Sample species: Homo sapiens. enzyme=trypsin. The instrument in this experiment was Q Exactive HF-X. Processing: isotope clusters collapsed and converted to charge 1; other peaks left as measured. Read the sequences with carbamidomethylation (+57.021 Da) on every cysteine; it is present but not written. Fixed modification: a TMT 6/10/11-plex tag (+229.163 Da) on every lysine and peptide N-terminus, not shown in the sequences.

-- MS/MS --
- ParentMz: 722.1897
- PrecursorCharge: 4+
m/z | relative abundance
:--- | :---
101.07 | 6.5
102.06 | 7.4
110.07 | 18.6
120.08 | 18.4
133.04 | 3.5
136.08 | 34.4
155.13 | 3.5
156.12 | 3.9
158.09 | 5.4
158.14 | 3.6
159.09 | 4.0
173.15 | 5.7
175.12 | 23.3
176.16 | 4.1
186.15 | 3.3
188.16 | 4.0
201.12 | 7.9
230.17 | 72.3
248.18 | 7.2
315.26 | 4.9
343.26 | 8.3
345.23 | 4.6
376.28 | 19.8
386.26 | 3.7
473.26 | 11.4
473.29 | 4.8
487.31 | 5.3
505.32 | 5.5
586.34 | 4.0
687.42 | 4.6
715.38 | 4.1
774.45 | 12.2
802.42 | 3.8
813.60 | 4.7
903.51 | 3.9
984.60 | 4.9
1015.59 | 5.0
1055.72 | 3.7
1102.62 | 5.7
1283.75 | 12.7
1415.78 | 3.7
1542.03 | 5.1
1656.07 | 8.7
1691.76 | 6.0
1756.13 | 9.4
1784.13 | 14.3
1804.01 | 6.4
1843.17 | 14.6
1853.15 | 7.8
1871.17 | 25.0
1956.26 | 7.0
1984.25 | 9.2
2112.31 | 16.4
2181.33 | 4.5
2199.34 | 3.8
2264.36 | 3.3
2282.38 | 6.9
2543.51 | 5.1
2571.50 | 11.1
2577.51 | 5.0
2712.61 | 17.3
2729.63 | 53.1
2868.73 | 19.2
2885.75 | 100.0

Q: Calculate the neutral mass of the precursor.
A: By the relation M = (m/z − 1.00728) × 4, M is 2884.730 Da.

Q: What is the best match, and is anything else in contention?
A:
* ILKLEKENQSLQSTIQGLR | secure

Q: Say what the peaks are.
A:
mz,ion
101.07,Q immonium
102.06,E immonium
158.09,y1-NH3
175.12,y1
230.17,tag ion
315.26,a1
343.26,b1
345.23,y3
473.29,y4
687.42,y6
774.45,y7
813.60,b3
1015.59,y9
1055.72,b5
1102.62,y10
1542.03,b7
1656.07,b8
1756.13,a9
1784.13,b9
1843.17,a10
1853.15,b10-H2O
1871.17,b10
1956.26,a11
1984.25,b11
2112.31,b12
2181.33,b13-H2O
2199.34,b13
2282.38,b14-H2O
2543.51,y18
2885.75,precursor

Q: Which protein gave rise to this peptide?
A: Protein Daple (CCDC88C, Q9P219), residues 465 to 483.

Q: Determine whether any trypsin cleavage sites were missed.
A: 2 skipped, after K3 and K6.

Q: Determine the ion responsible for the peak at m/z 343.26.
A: The signal at m/z 343.26 is annotated b1: the first residue (I), charge 1+.